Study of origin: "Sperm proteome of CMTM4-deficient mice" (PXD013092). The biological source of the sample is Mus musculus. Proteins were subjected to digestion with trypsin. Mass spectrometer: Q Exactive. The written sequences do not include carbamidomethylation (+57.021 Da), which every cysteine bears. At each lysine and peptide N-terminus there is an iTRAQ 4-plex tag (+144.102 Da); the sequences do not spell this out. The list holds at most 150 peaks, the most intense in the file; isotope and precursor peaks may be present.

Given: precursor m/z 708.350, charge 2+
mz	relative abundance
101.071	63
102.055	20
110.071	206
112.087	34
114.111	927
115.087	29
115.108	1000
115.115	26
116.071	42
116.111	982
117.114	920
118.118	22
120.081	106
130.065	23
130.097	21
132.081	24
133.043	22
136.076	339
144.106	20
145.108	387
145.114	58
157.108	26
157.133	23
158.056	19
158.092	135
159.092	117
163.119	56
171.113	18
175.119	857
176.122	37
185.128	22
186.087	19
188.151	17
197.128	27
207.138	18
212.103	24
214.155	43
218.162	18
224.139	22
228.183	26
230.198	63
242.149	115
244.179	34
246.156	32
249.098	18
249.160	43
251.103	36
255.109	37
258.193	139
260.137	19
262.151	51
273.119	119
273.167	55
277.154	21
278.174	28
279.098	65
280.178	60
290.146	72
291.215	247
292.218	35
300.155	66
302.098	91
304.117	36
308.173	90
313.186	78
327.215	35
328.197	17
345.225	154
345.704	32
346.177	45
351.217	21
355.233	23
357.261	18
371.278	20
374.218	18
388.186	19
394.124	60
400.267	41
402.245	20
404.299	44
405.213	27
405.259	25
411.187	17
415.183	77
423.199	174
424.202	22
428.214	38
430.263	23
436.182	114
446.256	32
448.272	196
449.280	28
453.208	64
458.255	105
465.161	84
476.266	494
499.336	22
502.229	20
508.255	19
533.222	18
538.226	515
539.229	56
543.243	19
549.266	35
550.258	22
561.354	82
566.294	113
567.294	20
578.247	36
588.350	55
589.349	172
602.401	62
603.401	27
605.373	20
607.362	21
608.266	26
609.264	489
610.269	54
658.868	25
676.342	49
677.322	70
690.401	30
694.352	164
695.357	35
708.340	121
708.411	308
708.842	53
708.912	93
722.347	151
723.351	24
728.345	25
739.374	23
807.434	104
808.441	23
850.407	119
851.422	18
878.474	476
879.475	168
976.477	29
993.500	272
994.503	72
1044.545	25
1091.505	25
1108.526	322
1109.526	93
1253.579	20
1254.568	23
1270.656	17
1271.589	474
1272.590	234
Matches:
#1 YDDAIQLYDR | very high, 99%
Mods: only the fixed ones; Molecular formula: C60[13C]3H94N15[15N]O21; Theoretical neutral mass: 1414.6850 Da; Bond coverage: 9 of 9; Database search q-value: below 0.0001; Order taken from the database: none
Fragment ions: y1+ 175.119; y2+ 290.146; y3+ 453.208; y4+ 566.294; y5+ 694.352; y6+ 807.434; y7+ 878.474; y8+ 993.500; y9+ 1108.526; b1+ 308.173; b2+ 423.199; b3+ 538.226; b4+ 609.264; b5+ 722.347; b6+ 850.407; y1-H2O+ 157.108; y1-NH3+ 158.092; y2-NH3+ 273.119; y3-NH3+ 436.182; y4-NH3+ 549.266; y5-H2O+ 676.342; y5-NH3+ 677.322; y8-NH3+ 976.477; y9-NH3+ 1091.505; a1+ 280.178; internal AI-CO 157.133; internal AI 185.128; internal IQ-CO 214.155; internal IQ 242.149; internal LY-CO 249.160; internal YD-CO 251.103; internal LY 277.154; internal YD 279.098; internal DAI 300.155; internal DDA 302.098; internal AIQ 313.186; internal IQL 355.233; internal QLY 405.213; internal DDAI 415.183; internal DAIQ 428.214; imm Q 101.071; imm R-NH3 112.087; imm Y 136.076; intact tag 145.108; reporter ion 114.111; reporter ion 115.108; reporter ion 115.115; reporter ion 116.111; reporter ion 117.114; reporter ion iso1 118.118; y1+ iso1 176.122; b2+ iso1 424.202; b3+ iso1 539.229; y4+ iso1 567.294; b4+ iso1 610.269; y5+ iso1 695.357; b5+ iso1 723.351; y6+ iso1 808.441; y7+ iso1 879.475; y8+ iso1 994.503; y9+ iso1 1109.526